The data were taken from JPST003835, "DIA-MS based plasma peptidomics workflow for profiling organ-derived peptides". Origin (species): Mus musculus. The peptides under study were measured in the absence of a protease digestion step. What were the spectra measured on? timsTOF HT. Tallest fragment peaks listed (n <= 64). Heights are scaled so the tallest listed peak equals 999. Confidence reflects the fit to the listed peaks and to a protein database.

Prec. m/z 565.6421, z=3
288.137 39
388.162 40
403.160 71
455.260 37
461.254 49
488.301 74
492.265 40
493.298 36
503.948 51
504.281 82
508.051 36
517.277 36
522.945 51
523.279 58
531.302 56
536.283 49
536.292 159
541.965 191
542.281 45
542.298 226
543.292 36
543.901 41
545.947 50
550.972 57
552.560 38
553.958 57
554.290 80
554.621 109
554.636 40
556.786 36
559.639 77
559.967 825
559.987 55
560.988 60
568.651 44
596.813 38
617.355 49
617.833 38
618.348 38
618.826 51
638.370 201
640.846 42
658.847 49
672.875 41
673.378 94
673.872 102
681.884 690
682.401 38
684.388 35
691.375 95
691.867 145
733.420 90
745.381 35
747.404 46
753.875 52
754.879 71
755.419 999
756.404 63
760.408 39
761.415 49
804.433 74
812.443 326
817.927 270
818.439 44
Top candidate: ANFSWNKRTRVSTK, 90%
Elemental formula: C74H119N25O21
Monoisotopic mass: 1693.9012 Da
Explained intensity: 58%
Bond coverage: 5 of 13
Taxon: Mus musculus
Precursor neutral mass: 1693.904 Da
Stretches of unproven order: W5-N6, K7-K14
Fragment ions:
388.162 int. SWN
403.160 b4-NH3
488.301 y8++
503.948 y12+++
504.281 y12+++ 13C
541.965 y13+++
542.298 y13+++ 13C
559.639 precursor-H2O+++
559.967 precursor-NH3+++
638.370 y10++
672.875 y11-H2O++
673.378 y11-NH3++
681.884 y11++
755.419 y12++
812.443 y13++